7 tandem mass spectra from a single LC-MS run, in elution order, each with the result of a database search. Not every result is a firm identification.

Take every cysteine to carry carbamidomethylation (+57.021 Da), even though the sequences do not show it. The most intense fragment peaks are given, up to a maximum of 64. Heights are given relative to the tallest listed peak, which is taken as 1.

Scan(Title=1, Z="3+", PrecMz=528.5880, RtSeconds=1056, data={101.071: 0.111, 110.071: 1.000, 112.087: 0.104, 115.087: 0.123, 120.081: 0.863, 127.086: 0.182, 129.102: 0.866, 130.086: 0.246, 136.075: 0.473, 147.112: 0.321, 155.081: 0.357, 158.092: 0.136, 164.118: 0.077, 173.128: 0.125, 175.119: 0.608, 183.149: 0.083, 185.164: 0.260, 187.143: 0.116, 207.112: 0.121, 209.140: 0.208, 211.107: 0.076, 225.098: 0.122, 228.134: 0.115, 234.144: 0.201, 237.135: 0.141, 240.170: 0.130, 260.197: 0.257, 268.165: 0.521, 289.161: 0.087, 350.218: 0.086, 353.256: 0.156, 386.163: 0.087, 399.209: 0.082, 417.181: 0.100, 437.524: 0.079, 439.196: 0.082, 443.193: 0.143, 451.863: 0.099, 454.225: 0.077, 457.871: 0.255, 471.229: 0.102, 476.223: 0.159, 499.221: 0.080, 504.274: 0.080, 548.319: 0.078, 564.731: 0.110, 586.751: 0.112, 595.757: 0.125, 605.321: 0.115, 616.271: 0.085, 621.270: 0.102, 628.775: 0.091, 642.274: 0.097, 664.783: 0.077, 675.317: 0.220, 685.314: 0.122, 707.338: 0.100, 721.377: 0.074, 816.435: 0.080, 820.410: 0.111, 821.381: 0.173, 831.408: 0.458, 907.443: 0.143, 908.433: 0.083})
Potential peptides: {"LVHVEEPHTETVR plus a calcium ion in place of two protons (+37.947 Da), site not determined": "40%"}
Interpreted peaks: 175.119 [y1 +R], 504.274 [y4 +ETV], 605.321 [y5 +T], 457.871 [y11^3], 350.218 [b3 +LVH], 616.271 [b5 +VE(ca)], 158.092 [y1-NH3], 476.223 [y8-NH3^2], 185.164 [a2], 110.071 [imm(H)], 112.087 [imm(R-NH3)]

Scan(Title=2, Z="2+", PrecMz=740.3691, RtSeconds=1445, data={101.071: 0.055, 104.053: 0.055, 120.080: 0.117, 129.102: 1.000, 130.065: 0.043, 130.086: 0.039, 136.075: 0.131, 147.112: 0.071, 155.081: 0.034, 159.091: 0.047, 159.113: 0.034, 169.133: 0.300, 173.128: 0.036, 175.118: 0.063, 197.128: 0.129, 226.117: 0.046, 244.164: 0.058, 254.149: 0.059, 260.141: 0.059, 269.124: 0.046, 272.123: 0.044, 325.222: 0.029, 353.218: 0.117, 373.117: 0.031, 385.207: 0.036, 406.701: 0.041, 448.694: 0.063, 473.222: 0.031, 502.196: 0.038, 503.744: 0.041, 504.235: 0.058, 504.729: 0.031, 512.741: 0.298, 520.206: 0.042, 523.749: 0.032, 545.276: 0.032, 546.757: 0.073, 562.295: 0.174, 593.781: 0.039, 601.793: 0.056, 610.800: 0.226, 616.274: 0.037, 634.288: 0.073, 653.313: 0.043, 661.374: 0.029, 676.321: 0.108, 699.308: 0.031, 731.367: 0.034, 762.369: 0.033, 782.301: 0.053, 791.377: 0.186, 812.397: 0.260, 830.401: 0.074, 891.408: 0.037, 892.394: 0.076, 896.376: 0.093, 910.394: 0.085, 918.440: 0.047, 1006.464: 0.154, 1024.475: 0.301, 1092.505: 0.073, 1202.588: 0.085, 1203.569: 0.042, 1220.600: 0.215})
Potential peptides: unknown

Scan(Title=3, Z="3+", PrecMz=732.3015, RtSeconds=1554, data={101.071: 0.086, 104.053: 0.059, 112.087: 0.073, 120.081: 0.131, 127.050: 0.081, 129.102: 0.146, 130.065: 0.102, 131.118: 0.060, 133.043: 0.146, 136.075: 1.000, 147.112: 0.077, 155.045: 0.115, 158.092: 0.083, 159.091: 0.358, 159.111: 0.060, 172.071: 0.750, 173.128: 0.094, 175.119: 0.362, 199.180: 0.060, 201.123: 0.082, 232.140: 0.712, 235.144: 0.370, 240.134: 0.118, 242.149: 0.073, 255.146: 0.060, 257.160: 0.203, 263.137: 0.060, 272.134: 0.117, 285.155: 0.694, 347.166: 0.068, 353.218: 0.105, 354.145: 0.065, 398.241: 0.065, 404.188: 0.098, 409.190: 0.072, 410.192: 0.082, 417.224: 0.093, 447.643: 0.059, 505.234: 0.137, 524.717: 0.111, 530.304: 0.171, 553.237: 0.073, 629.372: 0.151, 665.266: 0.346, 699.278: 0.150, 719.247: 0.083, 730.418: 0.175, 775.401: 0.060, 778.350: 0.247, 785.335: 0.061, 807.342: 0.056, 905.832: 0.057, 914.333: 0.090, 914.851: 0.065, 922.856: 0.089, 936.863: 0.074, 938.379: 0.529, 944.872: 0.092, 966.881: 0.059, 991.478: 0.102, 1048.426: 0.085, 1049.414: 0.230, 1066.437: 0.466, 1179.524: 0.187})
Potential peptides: {"VYCDMNTENGGWTVIQNR with a calcium ion in place of two protons (+37.947 Da); the site is not settled": "40%"}
Interpreted peaks: 175.119 [y1 +R], 417.224 [y3 +QN], 530.304 [y4 +I], 629.372 [y5 +V], 730.418 [y6 +T], 966.881 [y16^2], 1048.426 [y17^2 +Y], 699.278 [y17^3], 263.137 [b2 +VY], 158.092 [y1-NH3], 272.134 [y2-NH3], 235.144 [a2], 101.071 [imm(Q)], 104.053 [imm(M)], 112.087 [imm(R-NH3)], 133.043 [imm(C(cam))], 136.075 [imm(Y)], 159.091 [imm(W)]

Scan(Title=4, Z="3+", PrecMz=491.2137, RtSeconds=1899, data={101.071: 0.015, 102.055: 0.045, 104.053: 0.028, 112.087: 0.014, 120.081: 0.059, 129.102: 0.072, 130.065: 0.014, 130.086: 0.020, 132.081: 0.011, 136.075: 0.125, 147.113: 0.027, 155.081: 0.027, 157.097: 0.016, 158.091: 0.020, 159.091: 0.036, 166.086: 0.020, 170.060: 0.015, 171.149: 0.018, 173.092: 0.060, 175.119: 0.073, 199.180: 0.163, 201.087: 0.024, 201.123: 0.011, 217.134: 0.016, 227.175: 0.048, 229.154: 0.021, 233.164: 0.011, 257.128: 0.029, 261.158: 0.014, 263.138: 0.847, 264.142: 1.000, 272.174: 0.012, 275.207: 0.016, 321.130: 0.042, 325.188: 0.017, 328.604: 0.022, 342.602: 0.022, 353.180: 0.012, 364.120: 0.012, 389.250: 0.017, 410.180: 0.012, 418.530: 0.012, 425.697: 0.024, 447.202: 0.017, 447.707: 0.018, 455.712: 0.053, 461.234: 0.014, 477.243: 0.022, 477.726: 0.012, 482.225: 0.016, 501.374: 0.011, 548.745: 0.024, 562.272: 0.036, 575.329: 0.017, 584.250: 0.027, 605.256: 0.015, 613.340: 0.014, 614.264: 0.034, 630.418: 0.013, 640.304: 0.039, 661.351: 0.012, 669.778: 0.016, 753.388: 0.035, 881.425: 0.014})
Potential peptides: {"AEMADQAAAWLTR, carrying a calcium ion in place of two protons (+37.947 Da) at an undetermined site": "30%"}
Interpreted peaks: 175.119 [y1 +R], 389.250 [y3 +LT], 575.329 [y4 +W], 201.087 [b2 +AE], 158.091 [y1-NH3], 173.092 [a2], 101.071 [imm(Q)], 102.055 [imm(E)], 104.053 [imm(M)], 112.087 [imm(R-NH3)], 159.091 [imm(W)]

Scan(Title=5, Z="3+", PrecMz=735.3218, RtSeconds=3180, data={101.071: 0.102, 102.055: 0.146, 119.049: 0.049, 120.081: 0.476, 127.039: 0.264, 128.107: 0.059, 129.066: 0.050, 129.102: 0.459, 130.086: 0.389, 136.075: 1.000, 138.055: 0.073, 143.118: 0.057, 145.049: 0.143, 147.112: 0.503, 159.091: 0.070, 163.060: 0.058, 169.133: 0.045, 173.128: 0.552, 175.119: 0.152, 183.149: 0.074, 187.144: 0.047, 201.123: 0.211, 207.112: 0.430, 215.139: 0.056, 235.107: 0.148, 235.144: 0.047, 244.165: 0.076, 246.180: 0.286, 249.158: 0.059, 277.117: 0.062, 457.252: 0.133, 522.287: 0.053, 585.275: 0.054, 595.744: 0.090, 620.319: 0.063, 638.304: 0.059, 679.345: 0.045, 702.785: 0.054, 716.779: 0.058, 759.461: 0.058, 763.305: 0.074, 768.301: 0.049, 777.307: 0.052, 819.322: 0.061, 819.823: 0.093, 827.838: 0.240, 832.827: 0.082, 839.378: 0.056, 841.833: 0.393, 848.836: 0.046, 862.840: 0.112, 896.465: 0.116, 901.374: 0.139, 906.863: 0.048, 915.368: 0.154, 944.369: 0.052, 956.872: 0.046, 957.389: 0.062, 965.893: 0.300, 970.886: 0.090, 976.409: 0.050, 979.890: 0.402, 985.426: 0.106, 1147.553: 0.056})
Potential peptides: {"AYYENSPQQVFSTEFEVK and a potassium ion in place of a proton (+37.956 Da), position not fixed by the fragments": "30%"}
Interpreted peaks: 147.112 [y1 +K], 246.180 [y2 +V], 522.287 [y4 +FE], 839.378 [y14^2], 985.426 [y16^2 +YE], 235.107 [b2 +AY], 129.102 [y1-H2O], 130.086 [y1-NH3], 207.112 [a2], 101.071 [imm(Q)], 102.055 [imm(E)], 120.081 [imm(F)], 136.075 [imm(Y)]

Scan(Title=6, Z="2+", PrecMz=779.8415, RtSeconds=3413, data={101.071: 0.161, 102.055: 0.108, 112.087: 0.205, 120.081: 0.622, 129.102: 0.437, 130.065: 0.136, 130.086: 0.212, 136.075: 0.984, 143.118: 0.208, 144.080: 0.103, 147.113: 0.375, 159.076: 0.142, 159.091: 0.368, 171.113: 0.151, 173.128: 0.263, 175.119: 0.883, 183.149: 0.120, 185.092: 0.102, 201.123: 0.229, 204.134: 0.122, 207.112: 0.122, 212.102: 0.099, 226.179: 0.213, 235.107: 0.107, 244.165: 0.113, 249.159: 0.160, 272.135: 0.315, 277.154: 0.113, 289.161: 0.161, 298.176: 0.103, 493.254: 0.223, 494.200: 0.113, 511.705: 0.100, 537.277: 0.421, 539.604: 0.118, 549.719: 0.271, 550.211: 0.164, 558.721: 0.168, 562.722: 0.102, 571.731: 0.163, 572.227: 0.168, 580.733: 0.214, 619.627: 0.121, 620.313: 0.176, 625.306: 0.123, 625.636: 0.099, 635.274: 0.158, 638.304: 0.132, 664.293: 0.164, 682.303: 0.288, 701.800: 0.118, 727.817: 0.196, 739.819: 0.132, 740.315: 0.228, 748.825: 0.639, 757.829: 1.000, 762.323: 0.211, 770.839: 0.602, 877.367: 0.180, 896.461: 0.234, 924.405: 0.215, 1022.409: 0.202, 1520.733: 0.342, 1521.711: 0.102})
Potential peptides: {"GLIDEVNQDFTNR and a calcium ion in place of two protons (+37.947 Da), position not fixed by the fragments": "25%"}
Interpreted peaks: 175.119 [y1 +R], 289.161 [y2 +N], 537.277 [y4 +FT], 171.113 [b2 +GL], 1022.409 [b9], 272.135 [y2-NH3], 635.274 [y5-NH3], 143.118 [a2], 770.839 [precursor-H2O^2], 101.071 [imm(Q)], 102.055 [imm(E)], 112.087 [imm(R-NH3)], 120.081 [imm(F)]

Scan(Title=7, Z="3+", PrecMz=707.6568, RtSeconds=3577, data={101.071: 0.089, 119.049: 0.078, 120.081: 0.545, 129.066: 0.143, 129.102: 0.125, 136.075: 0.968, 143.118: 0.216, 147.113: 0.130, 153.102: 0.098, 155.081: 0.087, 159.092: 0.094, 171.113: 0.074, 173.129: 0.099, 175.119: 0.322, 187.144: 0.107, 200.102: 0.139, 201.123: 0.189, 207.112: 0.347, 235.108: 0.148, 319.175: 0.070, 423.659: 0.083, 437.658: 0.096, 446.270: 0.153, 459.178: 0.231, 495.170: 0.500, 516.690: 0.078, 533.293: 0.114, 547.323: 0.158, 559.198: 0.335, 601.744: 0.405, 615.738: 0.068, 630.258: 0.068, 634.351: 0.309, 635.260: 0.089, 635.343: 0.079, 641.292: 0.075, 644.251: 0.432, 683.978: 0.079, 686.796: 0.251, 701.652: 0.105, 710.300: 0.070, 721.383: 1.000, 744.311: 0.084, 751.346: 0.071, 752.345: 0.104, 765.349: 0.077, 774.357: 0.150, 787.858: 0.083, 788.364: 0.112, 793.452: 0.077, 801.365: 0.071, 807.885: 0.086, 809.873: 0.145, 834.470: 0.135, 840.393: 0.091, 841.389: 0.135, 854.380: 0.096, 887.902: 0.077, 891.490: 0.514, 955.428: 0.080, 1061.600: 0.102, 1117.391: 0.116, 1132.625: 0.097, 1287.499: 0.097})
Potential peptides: {"AGAFCLSEDAGLGISSTASLR with a calcium ion in place of two protons (+37.947 Da); the site is not settled": "90%"}
Interpreted peaks: 175.119 [y1 +R], 446.270 [y4 +ASL], 547.323 [y5 +T], 634.351 [y6 +S], 721.383 [y7 +S], 834.470 [y8 +I], 891.490 [y9 +G], 1061.600 [y11 +GL], 1132.625 [y12 +A], 751.346 [y15^2 +SE(ca)D], 807.885 [y16^2 +L], 887.902 [y17^2 +C], 641.292 [y18^3 +F], 683.978 [y20^3 +GA], 129.066 [b2 +AG], 200.102 [b3 +A], 1117.391 [b11], 1287.499 [b13 +LG], 101.071 [a2], 701.652 [precursor-H2O^3], 120.081 [imm(F)]

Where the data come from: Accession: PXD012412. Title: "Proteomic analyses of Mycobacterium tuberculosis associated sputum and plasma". The study's record names Mycobacterium tuberculosis and Homo sapiens. Proteomic survey of sputum and blood plasma from people with active tuberculosis, latent tuberculosis and healthy individuals, aiming to find biomarkers that distinguish infection outcomes. Proteins digested by filter-aided sample preparation (FASP) with trypsin; shotgun LC-MS/MS on an Ultimate 3000 nano-LC coupled to a Q Exactive mass spectrometer, data-dependent acquisition. Experimental condition: material: blood plasma; extract: FASP tryptic digest. Enzyme: trypsin. The instrument in this experiment was Q Exactive; ions were fragmented by HCD.